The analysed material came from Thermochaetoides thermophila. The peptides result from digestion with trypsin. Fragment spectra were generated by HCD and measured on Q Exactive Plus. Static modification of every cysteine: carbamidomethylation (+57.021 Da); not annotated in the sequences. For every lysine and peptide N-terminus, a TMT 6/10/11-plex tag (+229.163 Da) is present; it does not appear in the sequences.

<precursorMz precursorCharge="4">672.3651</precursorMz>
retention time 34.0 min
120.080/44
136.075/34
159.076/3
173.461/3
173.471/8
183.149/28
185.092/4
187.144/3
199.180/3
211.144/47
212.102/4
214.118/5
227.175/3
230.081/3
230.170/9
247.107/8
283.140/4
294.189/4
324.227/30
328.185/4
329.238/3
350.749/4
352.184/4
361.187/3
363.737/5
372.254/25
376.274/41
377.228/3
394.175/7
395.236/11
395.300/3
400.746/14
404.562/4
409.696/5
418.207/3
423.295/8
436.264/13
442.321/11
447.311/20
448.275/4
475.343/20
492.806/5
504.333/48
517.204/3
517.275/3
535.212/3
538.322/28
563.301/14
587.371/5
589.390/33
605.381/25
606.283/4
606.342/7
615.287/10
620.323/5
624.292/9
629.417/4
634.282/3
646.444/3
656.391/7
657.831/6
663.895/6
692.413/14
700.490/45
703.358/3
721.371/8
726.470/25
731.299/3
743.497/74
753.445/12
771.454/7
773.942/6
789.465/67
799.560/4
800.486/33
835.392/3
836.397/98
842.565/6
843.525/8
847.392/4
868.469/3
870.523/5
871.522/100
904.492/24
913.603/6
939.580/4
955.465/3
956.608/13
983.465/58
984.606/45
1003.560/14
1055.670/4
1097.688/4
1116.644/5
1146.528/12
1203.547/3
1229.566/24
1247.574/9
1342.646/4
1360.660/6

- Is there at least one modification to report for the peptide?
  No.

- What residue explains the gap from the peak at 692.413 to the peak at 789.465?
  The observed gap, 97.052, agrees with the residue mass of proline (P), 97.053.

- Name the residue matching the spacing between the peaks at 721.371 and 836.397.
  Delta = 115.026; match: aspartate (D) (residue mass 115.027).

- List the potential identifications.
  FADGTDFYTLPIIVDPSTGAK
P(correct): 99%

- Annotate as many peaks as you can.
  120.080 → immonium F
136.075 → immonium Y
159.076 → internal GT
183.149 → internal LP-CO
185.092 → internal PS
199.180 → internal II-CO
211.144 → internal LP
227.175 → internal II
230.170 → cleaved tag
294.189 → y4-H2O++
324.227 → internal LPI
328.185 → internal IVD
376.274 → y1
395.236 → y6++
423.295 → internal PIIV
447.311 → y2
448.275 → b2
504.333 → y3
538.322 → internal PIIVD
563.301 → b3
587.371 → y4-H2O
605.381 → y4
620.323 → b4
663.895 → y11++
692.413 → y5
703.358 → b5-H2O
721.371 → b5
771.454 → y6-H2O
789.465 → y6
836.397 → b6
904.492 → y7
955.465 → a7
983.465 → b7
1003.560 → y8
1116.644 → y9
1146.528 → b8
1229.566 → b9-H2O
1247.574 → b9
1342.646 → b10-H2O
1360.660 → b10

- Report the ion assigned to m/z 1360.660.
  m/z 1360.660 is b10: the first 10 residues (FADGTDFYTL), charge 1+.

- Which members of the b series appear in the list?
  b2, b3, b4, b5, b6, b7, b8, b9 and b10.